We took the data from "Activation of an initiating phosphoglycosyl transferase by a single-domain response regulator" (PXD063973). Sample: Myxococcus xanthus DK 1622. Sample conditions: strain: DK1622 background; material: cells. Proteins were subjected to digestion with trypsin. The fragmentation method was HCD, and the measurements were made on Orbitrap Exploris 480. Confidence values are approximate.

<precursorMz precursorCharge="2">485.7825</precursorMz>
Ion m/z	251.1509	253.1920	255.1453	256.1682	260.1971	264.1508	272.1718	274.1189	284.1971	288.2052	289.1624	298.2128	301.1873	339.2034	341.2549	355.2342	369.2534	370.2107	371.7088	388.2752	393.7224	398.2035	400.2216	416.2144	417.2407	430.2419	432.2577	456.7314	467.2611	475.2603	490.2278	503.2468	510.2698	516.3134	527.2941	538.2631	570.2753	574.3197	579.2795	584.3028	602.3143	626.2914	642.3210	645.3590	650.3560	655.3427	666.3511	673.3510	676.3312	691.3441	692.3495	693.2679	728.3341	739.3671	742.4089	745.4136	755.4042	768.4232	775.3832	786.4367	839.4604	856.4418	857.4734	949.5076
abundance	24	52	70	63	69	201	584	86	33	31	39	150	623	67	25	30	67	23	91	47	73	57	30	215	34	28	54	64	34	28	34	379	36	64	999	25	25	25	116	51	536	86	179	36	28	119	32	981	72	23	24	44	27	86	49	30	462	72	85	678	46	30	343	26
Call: IAIAVSN[Deamidated]GPK (99%)
Modified residues: deamidation on N7; Chemical formula: C43H75N11O14; Calculated monoisotopic mass: 969.5495 Da; Error: +1.0 ppm; From protein: Polyketide synthase type I (MXAN_4526, Q1D3S9); Location: 716-725; Organism: Myxococcus xanthus; Neutral mass: 969.550 Da; Order not shown by the fragments: G8-K10
Peak assignments:
673.3510,y7
786.4367,y8
301.1873,y3
602.3143,y6
503.2468,y5
857.4734,y9
416.2144,y4
298.2128,b3
655.3427,y7-H2O
393.7224,y8++
768.4232,y8-H2O
369.2534,b4
256.1682,int(AIA)
398.2035,y4-H2O
584.3028,y6-H2O
839.4604,y9-H2O
284.1971,int(IAV)
355.2342,int(AIAV)
341.2549,a4